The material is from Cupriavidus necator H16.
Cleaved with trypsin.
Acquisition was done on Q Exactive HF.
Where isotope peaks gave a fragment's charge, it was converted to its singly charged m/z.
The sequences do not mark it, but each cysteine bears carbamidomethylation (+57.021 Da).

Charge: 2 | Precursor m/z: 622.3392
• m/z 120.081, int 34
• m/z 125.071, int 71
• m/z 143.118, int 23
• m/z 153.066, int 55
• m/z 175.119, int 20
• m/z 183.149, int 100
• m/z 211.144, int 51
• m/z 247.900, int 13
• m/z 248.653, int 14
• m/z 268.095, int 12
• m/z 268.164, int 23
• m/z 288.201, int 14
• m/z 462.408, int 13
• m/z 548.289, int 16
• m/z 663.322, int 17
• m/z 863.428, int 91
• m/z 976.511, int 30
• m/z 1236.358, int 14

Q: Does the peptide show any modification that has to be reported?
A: No, nothing to report.

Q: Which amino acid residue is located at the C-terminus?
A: Arginine [R].

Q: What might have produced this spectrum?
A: GLPLSIDMEIR [99%]

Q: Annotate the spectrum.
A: y1 (175.119); y2 (288.201); y4 (548.289); y5 (663.322); y7 (863.428); y8 (976.511); b3 (268.164); a2 (143.118)

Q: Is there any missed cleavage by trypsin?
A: There are none.

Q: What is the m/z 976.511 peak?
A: For m/z 976.511, the assignment is y8: the last 8 residues (LSIDMEIR), charge 1+.

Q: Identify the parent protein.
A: LysR family transcriptional regulator (H16_A0470, Q0KEF1), residues 270 to 280.

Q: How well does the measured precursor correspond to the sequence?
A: The theoretical value, m/z 622.3394, yields a relative error of -0.3 ppm.